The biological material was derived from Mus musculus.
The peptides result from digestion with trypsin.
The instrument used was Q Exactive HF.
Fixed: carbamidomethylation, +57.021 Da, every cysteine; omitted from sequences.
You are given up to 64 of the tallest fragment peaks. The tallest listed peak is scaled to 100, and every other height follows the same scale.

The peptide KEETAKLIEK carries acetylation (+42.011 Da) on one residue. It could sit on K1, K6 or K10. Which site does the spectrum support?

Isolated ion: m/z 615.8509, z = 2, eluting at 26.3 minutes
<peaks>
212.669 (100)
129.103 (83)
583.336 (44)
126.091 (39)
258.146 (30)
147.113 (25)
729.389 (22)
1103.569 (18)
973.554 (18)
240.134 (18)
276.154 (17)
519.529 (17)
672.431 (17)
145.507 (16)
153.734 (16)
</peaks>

The residue carrying it is K6: KEETAK[Acetyl]LIEK. Modification at K6 explains y1 at 147.113, y2 at 276.154 and b6 at 729.389; modification at K10 does not. K6, not K1, is consistent with y5 at 672.431 and y8 at 973.554.

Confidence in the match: confident
Peak identities:
- imm. K(ac)-NH3, 126.091
- y1-H2O, 129.103
- y1, 147.113
- b2-H2O, 240.134
- b2, 258.146
- y2, 276.154
- y5, 672.431
- b6, 729.389
- y8, 973.554